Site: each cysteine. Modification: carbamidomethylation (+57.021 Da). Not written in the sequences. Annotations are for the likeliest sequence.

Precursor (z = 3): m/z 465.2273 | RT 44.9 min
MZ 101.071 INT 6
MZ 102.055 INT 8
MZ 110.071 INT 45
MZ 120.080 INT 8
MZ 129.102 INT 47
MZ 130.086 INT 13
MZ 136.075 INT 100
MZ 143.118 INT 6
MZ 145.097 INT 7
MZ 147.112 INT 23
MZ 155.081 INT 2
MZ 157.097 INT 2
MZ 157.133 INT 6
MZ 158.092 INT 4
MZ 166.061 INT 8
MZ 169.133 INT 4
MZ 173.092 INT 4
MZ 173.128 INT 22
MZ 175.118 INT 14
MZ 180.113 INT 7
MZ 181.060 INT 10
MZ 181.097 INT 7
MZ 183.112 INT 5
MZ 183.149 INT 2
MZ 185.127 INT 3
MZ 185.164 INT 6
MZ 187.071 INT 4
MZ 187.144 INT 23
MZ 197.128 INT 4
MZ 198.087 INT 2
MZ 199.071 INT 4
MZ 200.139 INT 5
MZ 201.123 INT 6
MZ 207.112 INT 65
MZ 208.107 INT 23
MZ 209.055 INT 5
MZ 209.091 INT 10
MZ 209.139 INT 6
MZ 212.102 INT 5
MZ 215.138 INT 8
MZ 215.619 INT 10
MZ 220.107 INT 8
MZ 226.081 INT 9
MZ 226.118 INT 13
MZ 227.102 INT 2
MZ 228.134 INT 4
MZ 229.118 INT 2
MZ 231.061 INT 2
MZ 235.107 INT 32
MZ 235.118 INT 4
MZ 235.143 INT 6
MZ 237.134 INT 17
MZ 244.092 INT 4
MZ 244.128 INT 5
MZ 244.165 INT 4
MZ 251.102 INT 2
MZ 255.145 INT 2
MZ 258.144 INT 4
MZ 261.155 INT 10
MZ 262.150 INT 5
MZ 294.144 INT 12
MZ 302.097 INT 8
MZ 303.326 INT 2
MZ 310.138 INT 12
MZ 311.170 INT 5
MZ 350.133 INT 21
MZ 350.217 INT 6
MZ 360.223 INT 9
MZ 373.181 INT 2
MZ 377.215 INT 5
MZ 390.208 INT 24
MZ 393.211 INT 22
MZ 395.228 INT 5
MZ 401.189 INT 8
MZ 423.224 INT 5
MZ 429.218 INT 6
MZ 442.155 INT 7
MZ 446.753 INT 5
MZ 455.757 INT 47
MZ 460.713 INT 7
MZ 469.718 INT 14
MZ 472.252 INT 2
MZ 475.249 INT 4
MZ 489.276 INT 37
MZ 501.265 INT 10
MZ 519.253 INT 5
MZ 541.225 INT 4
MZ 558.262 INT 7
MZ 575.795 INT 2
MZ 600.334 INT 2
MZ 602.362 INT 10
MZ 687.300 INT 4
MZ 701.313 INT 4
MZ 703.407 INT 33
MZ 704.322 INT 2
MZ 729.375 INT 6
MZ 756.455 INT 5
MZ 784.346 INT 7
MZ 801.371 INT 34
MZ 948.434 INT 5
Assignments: y1 at 147.11, y2 at 261.16, y3 at 360.22, y4 at 475.25, y6 at 704.32, y7 at 801.37, y7++ at 401.19, y8++ at 469.72, y9++ at 519.25, y10++ at 575.80, b2 at 244.09, y1-H2O at 129.10, y1-NH3 at 130.09, y2-NH3 at 244.13, y7-NH3 at 784.35, y8-H2O++ at 460.71, b2-H2O at 226.08, b10-H2O++ at 558.26, a1 at 102.06, H immonium at 110.07
Potential peptides:
* ENLVHPNDDVNK | very strong, 99%
Modified residues: none
Calculated monoisotopic mass: 1392.6634 Da
Error: -2.4 ppm
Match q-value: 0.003
Measured neutral mass: 1392.660 Da
Order not fixed by the main ion series: E1-N2, N7-D8

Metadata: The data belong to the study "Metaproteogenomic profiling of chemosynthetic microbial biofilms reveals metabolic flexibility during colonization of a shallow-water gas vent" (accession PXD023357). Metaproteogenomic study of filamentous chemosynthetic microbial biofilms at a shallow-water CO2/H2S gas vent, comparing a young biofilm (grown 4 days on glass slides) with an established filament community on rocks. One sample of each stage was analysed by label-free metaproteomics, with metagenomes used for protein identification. The sample: organism: microbial mat metagenome (Epsilon- and Gammaproteobacteria); material: filamentous microbial biofilm; setting: shallow-water marine gas vent, about 3 m depth; extract: total protein, Laemmli buffer and urea, in-gel trypsin digest; method: label-free nanoLC-MS/MS, C18, Q Exactive HF, data-dependent acquisition. The proteins had been digested by trypsin.